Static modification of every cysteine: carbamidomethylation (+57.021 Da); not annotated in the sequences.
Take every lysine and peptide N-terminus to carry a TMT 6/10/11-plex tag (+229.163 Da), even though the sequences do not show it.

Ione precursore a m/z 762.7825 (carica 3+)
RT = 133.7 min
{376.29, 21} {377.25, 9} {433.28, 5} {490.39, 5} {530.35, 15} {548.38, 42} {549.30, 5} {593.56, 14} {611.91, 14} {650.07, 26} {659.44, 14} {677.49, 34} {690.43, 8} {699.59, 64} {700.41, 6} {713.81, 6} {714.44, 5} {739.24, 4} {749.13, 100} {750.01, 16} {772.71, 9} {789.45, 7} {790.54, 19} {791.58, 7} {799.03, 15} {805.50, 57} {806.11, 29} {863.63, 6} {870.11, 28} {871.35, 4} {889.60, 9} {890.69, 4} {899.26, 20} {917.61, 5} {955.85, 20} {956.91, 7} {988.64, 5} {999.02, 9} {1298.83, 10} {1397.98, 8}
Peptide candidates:
  LSTIQNADLIVVIEN[Deamidated]GK: 98%
Mods: deamidation on N15
Chemical formula: C96[13C]8H178N22[15N]2O32
Calculated mass: 2285.3248 Da
Mass error: +0.4 ppm
Explained intensity: 68%
Cleavages seen: 8 of 16
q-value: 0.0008
Precursor neutral mass: 2285.326 Da
Order not shown by the fragments: L1-L9
Fragment matches:
- 749.13: b12++
- 699.59: b11++
- 805.50: b13++
- 548.38: y3
- 677.49: y4
- 650.07: b10++
- 376.29: y1
- 790.54: y5
- 530.35: y3-H2O
- 593.56: b9++
- 659.44: y4-H2O
- 1298.83: b10
- 889.60: y6
- 1397.98: b11
- 690.43: b11-H2O++
- 791.58: y5 isotope
- 988.64: y7
- 433.28: y2
- 549.30: y3 isotope
- 890.69: y6 isotope

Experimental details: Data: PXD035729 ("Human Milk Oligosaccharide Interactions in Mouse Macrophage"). The sample under study is from Mus musculus. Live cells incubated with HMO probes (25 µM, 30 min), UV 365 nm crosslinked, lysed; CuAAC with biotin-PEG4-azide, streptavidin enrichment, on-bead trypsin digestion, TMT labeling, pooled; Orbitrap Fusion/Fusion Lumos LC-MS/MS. Conditions of this sample: strain: RAW 264.7; material: macrophage cells; extract: streptavidin enrichment of probe-crosslinked proteins. The protein sample was treated with trypsin for digestion. Frag. method: CID. Fragments were measured at unit resolution, so match them within 0.5 m/z.